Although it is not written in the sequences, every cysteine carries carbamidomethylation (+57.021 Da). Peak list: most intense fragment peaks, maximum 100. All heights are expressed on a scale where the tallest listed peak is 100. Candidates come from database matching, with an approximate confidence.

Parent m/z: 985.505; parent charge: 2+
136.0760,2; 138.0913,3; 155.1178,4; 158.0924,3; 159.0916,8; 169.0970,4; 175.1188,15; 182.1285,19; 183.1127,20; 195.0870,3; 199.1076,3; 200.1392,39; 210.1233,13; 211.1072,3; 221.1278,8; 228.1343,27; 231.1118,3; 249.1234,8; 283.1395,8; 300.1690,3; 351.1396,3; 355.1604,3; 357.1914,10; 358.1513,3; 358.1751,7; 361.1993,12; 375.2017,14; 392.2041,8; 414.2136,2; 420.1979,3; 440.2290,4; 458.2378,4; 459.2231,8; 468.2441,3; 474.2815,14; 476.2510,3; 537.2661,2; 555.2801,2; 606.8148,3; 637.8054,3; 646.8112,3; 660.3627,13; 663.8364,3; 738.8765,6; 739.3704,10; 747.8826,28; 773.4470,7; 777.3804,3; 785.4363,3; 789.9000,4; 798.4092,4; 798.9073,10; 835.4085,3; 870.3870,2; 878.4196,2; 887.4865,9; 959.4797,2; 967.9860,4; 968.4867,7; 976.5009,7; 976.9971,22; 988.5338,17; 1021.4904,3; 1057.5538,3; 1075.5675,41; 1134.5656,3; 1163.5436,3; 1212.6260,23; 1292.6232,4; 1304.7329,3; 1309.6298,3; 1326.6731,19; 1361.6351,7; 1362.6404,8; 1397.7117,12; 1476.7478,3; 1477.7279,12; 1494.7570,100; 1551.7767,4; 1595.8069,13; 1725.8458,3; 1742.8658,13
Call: QVFTPANHSTNLWLWR (99%)
PTMs: none; Elemental formula: C92H132N26O23; Theoretical neutral mass: 1968.9959 Da; Matched intensity: 80%; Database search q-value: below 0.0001; Protein match: Lipoxygenase (KK1_043046, A0A151R074); Location: 529-544; Taxon: Cajanus cajan; Neutral mass: 1968.995 Da
Assigned peaks:
| m/z | ion |
|---|---|
| 1494.7570 | y(12) |
| 1075.5675 | y(8) |
| 200.1392 | a(2) |
| 747.8826 | y(12)++ |
| 228.1343 | b(2) |
| 1212.6260 | y(9) |
| 976.9971 | precursor-NH3++ |
| 1326.6731 | y(10) |
| 988.5338 | y(7) |
| 175.1188 | y(1) |
| 375.2017 | b(3) |
| 474.2815 | y(3) |
| 660.3627 | y(4) |
| 1595.8069 | y(13) |
| 1742.8658 | y(14) |
| 210.1233 | b(2)-H2O |
| 1477.7279 | y(12)-NH3 |
| 361.1993 | y(2) |
| 1397.7117 | y(11) |
| 739.3704 | y(12)-NH3++ |
| 357.1914 | b(3)-H2O |
| 887.4865 | y(6) |
| 159.0916 | imm. W |
| 249.1234 | int. FT |
| 459.2231 | b(4)-NH3 |
| 221.1278 | int. FT-CO |
| 283.1395 | int. PAN |
| 773.4470 | y(5) |
| 358.1751 | b(3)-NH3 |
| 976.5009 | precursor-H2O++ |
| 738.8765 | y(12)-H2O++ |
| 169.0970 | int. PA |
| 798.4092 | y(13)++ |
| 458.2378 | b(4)-H2O |
| 1292.6232 | b(12)-H2O |
| 789.9000 | y(13)-NH3++ |
| 476.2510 | b(4) |
| 211.1072 | b(2)-NH3 |
| 663.8364 | y(10)++ |
| 1476.7478 | y(12)-H2O |
| 1309.6298 | y(10)-NH3 |
| 606.8148 | y(9)++ |
| 1057.5538 | y(8)-H2O |
| 231.1118 | int. FT-H2O |
| 199.1076 | int. TP |
| 158.0924 | y(1)-NH3 |
| 300.1690 | int. LW |
| 420.1979 | int. PANH |
| 1725.8458 | y(14)-NH3 |
| 878.4196 | b(8)-NH3 |
| 414.2136 | int. NLW |

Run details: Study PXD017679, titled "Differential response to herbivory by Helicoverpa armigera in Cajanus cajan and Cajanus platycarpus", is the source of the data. The biological source of the sample is Cajanus cajan. Conditions of this sample: material: leaf. The proteins had been digested by trypsin. The instrument in this experiment was Q Exactive HF.